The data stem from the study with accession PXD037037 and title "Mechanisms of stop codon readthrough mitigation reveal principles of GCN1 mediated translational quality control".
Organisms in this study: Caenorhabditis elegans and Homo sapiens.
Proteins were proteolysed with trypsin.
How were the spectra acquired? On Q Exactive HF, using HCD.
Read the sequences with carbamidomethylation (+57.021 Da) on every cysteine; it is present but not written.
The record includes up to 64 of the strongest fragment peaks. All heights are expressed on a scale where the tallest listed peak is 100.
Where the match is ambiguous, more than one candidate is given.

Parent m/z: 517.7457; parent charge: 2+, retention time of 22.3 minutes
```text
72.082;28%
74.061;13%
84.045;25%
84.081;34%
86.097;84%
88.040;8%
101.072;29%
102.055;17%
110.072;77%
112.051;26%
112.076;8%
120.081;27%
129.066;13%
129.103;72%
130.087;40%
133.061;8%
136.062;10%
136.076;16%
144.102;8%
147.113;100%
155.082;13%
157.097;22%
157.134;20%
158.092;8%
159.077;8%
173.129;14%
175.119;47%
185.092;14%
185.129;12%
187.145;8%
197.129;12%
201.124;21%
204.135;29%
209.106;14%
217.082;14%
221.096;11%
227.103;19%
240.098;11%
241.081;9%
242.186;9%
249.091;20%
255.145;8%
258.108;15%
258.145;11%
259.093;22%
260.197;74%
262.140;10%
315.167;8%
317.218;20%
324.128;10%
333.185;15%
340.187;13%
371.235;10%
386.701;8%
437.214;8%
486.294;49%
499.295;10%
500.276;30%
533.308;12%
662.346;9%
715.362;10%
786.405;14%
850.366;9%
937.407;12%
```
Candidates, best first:
- M(+15.99)TANDPELK 0.99
Mods: oxidation on M1 | Molecular formula: C42H71N11O17S | Calculated mass: 1033.4750 Da | Mass error: +1.8 ppm | Intensity explained: 44% | Bond coverage: 5 of 8 | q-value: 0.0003 | Order taken from the database: M1-T2, N4-D5, P6-E7
Identified fragments:
ion	m/z
y_1	147.11
y_2	260.20
y_4	486.29
y_6	715.36
y_7	786.41
b_2	249.09
y_1-H2O	129.10
y_1-NH3	130.09
y_2-H2O	242.19
b_2-CH4SO	185.09
a_2	221.10
int(PEL)	340.19
Imm-T	74.06
Imm-E-H2O	84.05
Imm-K-NH3	84.08
Imm-L/I	86.10
Imm-D	88.04
Imm-E	102.06